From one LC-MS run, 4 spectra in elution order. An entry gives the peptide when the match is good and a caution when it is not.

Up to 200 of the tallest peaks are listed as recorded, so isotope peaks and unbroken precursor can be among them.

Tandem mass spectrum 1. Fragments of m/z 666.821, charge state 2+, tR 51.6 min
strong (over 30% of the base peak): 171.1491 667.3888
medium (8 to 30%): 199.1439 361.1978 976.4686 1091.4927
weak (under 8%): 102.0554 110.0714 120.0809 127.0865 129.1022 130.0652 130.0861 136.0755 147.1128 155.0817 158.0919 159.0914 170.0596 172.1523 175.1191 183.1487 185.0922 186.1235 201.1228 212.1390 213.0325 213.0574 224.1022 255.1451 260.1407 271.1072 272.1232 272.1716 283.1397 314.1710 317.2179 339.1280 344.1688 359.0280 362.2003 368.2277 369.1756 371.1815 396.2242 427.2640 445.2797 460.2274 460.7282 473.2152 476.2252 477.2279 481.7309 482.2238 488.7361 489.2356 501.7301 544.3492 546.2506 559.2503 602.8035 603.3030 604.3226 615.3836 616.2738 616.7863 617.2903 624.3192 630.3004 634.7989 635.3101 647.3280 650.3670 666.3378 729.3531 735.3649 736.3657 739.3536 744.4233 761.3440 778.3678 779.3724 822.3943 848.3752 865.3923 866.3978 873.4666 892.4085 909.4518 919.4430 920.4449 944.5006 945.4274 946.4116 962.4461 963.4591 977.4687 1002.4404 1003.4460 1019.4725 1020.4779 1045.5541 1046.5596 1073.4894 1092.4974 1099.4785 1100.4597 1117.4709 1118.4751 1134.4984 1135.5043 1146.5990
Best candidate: VVDGPSMK[Carbamyl]DWR, 0.90
Protein: Glyceraldehyde-3-phosphate dehydrogenase (DPMN_123012, A0A9D4GTI0) | Taxon: Dreissena polymorpha | Order taken from the database: none
Peak identities: 127.0865 (int(GP-CO)), 155.0817 (int(GP)), 158.0919 (y1-NH3), 159.0914 (imm. W), 171.1491 (a2), 172.1523 (a2 isotope), 175.1191 (y1), 185.0922 (int(PS)), 199.1439 (b2), 272.1232 (int(VDG)), 314.1710 (b3), 344.1688 (y2-NH3), 361.1978 (y2), 362.2003 (y2 isotope), 369.1756 (int(VDGP)), 473.2152 (y7-NH3++), 476.2252 (y3), 477.2279 (y3 isotope), 481.7309 (y7++), 501.7301 (y8-NH3++), 617.2903 (y10++), 630.3004 (y4-NH3), 647.3280 (y4), 761.3440 (y5-NH3), 778.3678 (y5), 779.3724 (y5 isotope), 848.3752 (y6-NH3), 865.3923 (y6), 866.3978 (y6 isotope), 945.4274 (y7-NH3), 962.4461 (y7), 1002.4404 (y8-NH3), 1003.4460 (y8-NH3 isotope), 1019.4725 (y8), 1020.4779 (y8 isotope), 1117.4709 (y9-NH3), 1118.4751 (y9-NH3 isotope), 1134.4984 (y9), 1135.5043 (y9 isotope)

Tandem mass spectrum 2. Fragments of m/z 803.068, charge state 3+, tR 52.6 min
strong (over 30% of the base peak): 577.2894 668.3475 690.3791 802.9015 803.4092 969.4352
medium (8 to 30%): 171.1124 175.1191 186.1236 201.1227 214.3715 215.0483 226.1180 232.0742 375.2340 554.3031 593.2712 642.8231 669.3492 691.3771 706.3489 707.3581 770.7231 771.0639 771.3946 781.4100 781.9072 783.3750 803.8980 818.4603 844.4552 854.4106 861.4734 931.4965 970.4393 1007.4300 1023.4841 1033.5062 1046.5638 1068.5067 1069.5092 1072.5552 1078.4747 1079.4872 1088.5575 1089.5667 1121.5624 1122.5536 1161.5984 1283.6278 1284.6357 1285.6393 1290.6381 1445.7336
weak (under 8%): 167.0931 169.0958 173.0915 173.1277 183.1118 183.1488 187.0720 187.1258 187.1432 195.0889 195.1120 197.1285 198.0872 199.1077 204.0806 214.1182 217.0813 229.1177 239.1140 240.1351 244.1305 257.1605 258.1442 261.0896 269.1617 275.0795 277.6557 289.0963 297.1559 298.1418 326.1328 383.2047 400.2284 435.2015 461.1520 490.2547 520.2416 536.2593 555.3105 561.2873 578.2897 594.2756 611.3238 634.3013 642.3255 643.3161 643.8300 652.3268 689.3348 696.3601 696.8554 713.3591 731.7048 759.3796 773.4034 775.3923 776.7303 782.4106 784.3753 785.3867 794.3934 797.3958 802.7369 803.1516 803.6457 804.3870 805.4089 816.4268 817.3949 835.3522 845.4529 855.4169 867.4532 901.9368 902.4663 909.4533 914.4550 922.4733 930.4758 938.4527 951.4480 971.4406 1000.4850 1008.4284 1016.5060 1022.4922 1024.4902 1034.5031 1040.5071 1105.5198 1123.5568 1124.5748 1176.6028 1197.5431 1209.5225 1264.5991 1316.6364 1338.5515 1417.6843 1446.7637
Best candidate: AC[Carbamidomethyl]GGSIQTSVGNLKNNVLGTC[Carbamidomethyl]QK with an M+1 precursor, 0.85
Protein: T-complex protein 1 subunit eta (DPMN_098689, A0A9D4R5W8) | Taxon: Dreissena polymorpha | Order taken from the database: A1-C2, G4-T8, S9-V10, G11-L13, G19-T20, C21-K23
Peak identities: 204.0806 (a2), 232.0742 (b2), 257.1605 (y2-H2O), 258.1442 (y2-NH3), 289.0963 (b3), 435.2015 (y3), 593.2712 (y5), 594.2756 (y5 isotope), 689.3348 (y6-NH3), 706.3489 (y6), 707.3581 (y6 isotope), 805.4089 (y7), 816.4268 (y15++), 922.4733 (y17-NH3++), 1033.5062 (y9), 1034.5031 (y9 isotope), 1161.5984 (y10), 1445.7336 (y13)

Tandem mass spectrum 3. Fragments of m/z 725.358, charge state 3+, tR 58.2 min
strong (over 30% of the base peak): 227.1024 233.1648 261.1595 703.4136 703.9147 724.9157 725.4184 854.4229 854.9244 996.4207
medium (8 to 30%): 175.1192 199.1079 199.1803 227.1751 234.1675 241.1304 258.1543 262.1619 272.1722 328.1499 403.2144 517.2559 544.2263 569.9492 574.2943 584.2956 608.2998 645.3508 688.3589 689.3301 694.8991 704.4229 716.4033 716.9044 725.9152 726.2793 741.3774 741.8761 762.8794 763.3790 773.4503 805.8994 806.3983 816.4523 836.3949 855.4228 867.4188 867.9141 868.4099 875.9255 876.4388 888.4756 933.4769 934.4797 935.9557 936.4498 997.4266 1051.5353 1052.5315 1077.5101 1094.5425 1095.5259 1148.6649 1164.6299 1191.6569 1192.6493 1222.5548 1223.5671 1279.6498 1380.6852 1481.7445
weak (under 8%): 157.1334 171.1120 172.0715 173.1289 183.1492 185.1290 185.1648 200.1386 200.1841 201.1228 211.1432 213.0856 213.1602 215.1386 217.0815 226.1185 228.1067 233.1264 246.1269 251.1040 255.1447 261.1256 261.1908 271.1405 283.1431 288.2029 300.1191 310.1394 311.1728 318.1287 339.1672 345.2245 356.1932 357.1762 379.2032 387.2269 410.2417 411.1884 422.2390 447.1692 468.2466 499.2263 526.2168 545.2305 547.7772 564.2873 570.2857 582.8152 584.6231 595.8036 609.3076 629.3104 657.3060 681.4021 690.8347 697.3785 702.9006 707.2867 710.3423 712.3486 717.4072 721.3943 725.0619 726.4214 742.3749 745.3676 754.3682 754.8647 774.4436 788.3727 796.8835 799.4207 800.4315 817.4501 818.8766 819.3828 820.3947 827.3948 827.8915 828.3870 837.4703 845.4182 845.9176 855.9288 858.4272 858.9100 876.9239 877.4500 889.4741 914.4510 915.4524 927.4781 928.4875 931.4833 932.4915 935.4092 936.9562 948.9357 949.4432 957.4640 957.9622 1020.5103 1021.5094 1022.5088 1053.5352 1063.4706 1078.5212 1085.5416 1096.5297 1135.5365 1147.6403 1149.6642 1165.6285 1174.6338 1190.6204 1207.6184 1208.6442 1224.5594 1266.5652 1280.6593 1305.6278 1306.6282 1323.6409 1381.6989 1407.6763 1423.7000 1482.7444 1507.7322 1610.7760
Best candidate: none found

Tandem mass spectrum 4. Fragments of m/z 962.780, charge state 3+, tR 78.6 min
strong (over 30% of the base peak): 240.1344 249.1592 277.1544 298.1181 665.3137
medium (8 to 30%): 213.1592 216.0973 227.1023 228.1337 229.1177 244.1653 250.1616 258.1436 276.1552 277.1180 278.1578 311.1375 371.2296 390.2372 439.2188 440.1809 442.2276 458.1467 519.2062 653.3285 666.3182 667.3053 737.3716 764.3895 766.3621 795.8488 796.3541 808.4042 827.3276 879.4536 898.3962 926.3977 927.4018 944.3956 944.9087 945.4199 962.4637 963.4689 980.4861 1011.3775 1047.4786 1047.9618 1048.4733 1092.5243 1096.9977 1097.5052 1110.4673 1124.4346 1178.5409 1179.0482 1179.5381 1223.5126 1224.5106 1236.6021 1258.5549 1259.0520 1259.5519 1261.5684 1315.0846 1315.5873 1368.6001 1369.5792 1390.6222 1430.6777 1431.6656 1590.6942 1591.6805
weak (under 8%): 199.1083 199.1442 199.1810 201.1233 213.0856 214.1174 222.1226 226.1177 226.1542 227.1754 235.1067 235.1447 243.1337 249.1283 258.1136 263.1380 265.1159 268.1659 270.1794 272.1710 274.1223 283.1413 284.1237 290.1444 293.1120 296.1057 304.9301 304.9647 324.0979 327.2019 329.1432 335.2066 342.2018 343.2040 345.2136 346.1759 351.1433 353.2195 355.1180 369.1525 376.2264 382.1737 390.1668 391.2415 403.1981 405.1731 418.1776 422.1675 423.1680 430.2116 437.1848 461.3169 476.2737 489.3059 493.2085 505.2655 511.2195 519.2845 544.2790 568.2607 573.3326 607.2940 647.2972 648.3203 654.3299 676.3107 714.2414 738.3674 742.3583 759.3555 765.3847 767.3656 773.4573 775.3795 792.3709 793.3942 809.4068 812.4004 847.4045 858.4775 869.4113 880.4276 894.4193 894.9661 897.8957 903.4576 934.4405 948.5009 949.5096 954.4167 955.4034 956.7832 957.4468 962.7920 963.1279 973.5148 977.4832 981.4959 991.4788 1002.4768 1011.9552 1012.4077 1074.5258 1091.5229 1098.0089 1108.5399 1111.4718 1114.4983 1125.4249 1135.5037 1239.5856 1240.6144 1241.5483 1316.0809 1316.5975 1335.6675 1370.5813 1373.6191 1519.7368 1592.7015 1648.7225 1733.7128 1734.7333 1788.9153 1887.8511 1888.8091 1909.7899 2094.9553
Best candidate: EKLC[Carbamidomethyl]YVALDFEQEMQTAASSSSLEK with a sodium ion in place of a proton (+21.982 Da) (unlocalised), 0.90
Peak identities: 240.1344 (b2-H2O), 258.1436 (b2), 276.1552 (y2), 353.2195 (b3-H2O), 371.2296 (b3), 423.1680 (int(C[Carbamidomethyl]YV)), 437.1848 (int(LC[Carbamidomethyl]Y)), 476.2737 (y4), 676.3107 (b5-H2O), 737.3716 (y7), 775.3795 (b6-H2O), 793.3942 (b6), 808.4042 (y8), 809.4068 (y8 isotope), 847.4045 (b7-NH3), 879.4536 (y9), 897.8957 (y16++), 898.3962 (y16++ isotope), 944.9087 (b15-H2O++), 955.4034 (y17++), 956.7832 (precursor-H2O+++), 980.4861 (y10), 981.4959 (y10 isotope), 1011.9552 (y18++), 1047.4786 (y19++), 1074.5258 (b9-H2O), 1091.5229 (y11-NH3), 1092.5243 (b9), 1096.9977 (y20++), 1097.5052 (y20++ isotope), 1098.0089 (y20++ 2nd isotope), 1108.5399 (y11), 1110.4673 (b19-NH3++), 1178.5409 (y21++), 1179.0482 (y21++ isotope), 1239.5856 (b10), 1258.5549 (y22++), 1259.0520 (y22++ isotope), 1259.5519 (y22++ 2nd isotope), 1315.0846 (y23++), 1315.5873 (y23++ isotope), 1316.0809 (y23++ 2nd isotope), 1390.6222 (y13), 1888.8091 (b15-H2O), 1909.7899 (y17)

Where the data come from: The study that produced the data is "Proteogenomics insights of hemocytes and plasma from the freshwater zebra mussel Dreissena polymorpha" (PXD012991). Taxon: Dreissena polymorpha. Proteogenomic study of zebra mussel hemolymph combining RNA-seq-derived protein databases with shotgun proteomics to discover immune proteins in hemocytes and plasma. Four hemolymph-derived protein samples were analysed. Digestion: trypsin. MS/MS acquired on Q Exactive.